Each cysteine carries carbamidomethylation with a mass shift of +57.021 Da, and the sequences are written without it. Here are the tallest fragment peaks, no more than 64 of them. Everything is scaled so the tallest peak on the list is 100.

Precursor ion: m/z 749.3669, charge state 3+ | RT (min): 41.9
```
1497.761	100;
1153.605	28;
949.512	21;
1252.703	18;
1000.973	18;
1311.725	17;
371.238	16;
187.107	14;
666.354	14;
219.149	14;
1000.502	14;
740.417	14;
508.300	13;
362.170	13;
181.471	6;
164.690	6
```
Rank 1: VFDMQNSTAVGSETLSAHPVR
Confidence: 60%
Assignments: y(3)+ 371.24 | y(4)+ 508.30 | y(11)+ 1153.61 | b(3)+ 362.17 | a(2)+ 219.15

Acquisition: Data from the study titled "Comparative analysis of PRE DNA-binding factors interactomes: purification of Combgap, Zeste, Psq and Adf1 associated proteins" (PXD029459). Organism: Drosophila melanogaster. Peptides were produced with trypsin as the protease. Instrument = Orbitrap Fusion Lumos.